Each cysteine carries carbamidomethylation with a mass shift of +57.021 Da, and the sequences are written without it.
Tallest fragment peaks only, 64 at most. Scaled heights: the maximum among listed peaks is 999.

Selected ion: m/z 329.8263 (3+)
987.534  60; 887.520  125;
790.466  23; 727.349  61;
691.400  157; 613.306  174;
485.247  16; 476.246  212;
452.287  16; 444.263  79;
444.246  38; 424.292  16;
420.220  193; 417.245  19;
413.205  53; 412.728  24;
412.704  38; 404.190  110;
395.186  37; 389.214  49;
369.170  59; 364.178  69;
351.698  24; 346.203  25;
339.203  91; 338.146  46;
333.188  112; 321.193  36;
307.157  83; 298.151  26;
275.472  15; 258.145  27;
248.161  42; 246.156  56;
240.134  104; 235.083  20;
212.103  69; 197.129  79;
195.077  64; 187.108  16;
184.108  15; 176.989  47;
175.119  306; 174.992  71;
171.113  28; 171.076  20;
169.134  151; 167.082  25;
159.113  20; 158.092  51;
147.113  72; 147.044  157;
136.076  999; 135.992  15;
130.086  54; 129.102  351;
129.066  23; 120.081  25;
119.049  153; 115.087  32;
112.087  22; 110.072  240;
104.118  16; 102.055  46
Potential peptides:
1. YPNHSVDR, probability 99%
Theoretical neutral mass: 986.4570 Da | Matched intensity: 47% | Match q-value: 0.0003 | Protein match: Scaffold attachment factor B1 (Safb, D3YXK2) | Residues: 779-786 | Protein's organism: Mus musculus | Observed mass: 986.457 Da
Annotated peaks: immonium H = 110.072 | immonium R-17 = 112.087 | immonium Y = 136.076 | y1-17 = 158.092 | int(SV-28) = 159.113 | y1 = 175.119 | int(PN-28) = 184.108 | int(SV) = 187.108 | int(PN) = 212.103 | y7^3+ = 275.472 | y5-18^2+ = 298.151 | y5^2+ = 307.157 | y6^2+ = 364.178 | y3 = 389.214 | y7-17^2+ = 404.190 | y7^2+ = 412.704 | y4 = 476.246 | y5 = 613.306 | y6 = 727.349

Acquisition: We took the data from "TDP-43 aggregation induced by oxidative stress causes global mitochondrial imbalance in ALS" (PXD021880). Species of origin: Mus musculus. The proteins were cleaved with trypsin. What were the spectra measured on? Q Exactive HF. Multiply charged fragments may be listed at their singly charged m/z, since the data were charge-deconvoluted.